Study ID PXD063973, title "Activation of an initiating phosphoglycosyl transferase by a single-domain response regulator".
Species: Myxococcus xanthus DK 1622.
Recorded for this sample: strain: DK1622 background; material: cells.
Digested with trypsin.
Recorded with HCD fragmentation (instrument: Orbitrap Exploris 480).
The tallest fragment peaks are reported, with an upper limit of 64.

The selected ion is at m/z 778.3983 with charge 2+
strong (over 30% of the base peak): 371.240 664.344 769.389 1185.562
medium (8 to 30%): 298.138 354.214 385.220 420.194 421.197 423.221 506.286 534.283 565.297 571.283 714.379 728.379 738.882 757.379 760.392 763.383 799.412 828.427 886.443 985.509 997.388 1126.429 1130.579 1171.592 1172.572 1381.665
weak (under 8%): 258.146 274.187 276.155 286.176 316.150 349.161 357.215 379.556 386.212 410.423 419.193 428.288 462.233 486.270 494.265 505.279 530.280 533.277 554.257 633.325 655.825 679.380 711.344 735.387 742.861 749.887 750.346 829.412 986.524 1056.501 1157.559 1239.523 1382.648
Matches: {"LDRGEVSAPMEPVR": "99%"}
Calculated mass: 1554.7824 Da
Error: -0.2 ppm
Intensity explained: 62%
Cleavages seen: 10 of 13
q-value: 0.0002
From protein: exoribonuclease II (MXAN_0024, Q1DGB6)
Residues: 307-320
Protein's organism: Myxococcus xanthus
Observed mass: 1554.782 Da
Termini: one end was not made by the enzyme
Matched peaks: {"y2 +VR": 274.187, "y3 +P": 371.240, "y6 +PME": 728.379, "y7 +A": 799.412, "y8 +S": 886.443, "y9 +V": 985.509, "y11 +GE": 1171.592, "y12²⁺ +R": 664.344, "b3 +LDR": 385.220, "b5 +GE": 571.283, "b7 +VS": 757.379, "b8 +A": 828.427, "b10 +PM": 1056.501, "b11 +E": 1185.562, "b13 +PV": 1381.665, "y3-NH3": 354.214, "y6-NH3": 711.344, "y12-NH3²⁺": 655.825, "b5-NH3": 554.257, "a11": 1157.559, "precursor-H2O²⁺": 769.389, "VSA internal": 258.146, "EVS-H2O internal": 298.138, "EVS internal": 316.150}